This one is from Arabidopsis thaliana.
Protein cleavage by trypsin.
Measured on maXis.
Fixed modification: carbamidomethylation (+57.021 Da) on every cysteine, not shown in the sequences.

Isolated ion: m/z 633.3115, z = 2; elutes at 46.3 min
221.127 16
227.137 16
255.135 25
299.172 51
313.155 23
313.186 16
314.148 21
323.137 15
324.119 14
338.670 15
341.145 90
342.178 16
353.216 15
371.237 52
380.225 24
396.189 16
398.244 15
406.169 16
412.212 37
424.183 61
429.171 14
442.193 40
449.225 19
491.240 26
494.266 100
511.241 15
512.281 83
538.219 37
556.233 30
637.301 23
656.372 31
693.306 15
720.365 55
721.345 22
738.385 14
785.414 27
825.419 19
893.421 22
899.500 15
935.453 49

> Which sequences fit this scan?
QAVVNPENTFF
Certainty: very strong, 99%

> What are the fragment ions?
{"313.155": "y2", "299.172": "b3", "398.244": "b4", "512.281": "b5", "738.385": "b7", "396.189": "y3-H2O", "380.225": "b4-H2O", "494.266": "b5-H2O", "720.365": "b7-H2O", "721.345": "b7-NH3", "935.453": "b9-H2O", "313.186": "internal VVN", "323.137": "internal NPE-H2O", "341.145": "internal NPE", "442.193": "internal PENT"}

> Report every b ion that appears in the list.
b3, b4, b5 and b7.

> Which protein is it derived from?
Heat shock 70 kDa protein 7, chloroplastic (HSP70-7, Q9LTX9), residues 133 to 143 (other genes whose proteins hold it: 4).

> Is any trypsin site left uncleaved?
No missed sites.

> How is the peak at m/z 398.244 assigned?
m/z 398.244 represents b4, namely the first 4 residues (QAVV), charge 1+.